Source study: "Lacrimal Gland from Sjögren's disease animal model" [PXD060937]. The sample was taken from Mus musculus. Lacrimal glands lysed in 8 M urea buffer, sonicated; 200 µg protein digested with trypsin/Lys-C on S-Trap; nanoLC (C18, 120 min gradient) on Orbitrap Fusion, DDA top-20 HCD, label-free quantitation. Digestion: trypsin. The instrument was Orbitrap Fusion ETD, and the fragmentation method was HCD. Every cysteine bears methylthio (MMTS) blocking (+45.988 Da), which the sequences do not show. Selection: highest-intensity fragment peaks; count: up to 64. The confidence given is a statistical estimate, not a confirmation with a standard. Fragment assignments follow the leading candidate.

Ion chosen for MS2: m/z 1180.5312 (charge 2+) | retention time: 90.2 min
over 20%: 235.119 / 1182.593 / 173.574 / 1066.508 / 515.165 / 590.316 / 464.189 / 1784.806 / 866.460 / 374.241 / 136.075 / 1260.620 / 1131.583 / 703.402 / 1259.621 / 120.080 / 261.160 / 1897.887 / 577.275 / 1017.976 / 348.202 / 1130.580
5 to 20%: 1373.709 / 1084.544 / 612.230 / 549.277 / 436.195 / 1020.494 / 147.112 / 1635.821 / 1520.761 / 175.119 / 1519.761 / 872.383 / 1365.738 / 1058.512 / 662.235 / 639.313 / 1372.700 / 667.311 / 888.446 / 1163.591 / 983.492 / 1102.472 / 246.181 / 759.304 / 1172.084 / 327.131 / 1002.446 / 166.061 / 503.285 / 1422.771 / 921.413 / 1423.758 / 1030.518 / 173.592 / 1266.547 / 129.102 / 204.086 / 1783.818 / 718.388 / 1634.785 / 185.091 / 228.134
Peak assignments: 147.112 = y1 | 246.181 = y2 | 374.241 = y3 | 503.285 = y4 | 590.316 = y5 | 703.402 = y6 | 866.460 = y7 | 1130.580 = y9 | 1259.621 = y10 | 1372.700 = y11 | 1519.761 = y12 | 1634.785 = y13 | 1783.818 = y14 | 327.131 = b3 | 464.189 = b4 | 577.275 = b5 | 129.102 = y1-18 | 436.195 = a4 | 549.277 = a5 | 348.202 = internal PHL | 612.230 = internal PHLCD | 120.080 = immonium F | 136.075 = immonium Y | 1131.583 = y9 iso1 | 1260.620 = y10 iso1 | 1373.709 = y11 iso1 | 1520.761 = y12 iso1
Match: NDPHLCDFIETYYLSEQVK (firm)
PTMs: only the fixed ones; Calculated monoisotopic mass: 2359.0501 Da; Error: -0.9 ppm; Cleavages seen: 15 of 18; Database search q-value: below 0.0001; From protein: Ferritin heavy chain (Fth1, P09528); Species: Mus musculus; Precursor neutral mass: 2359.048 Da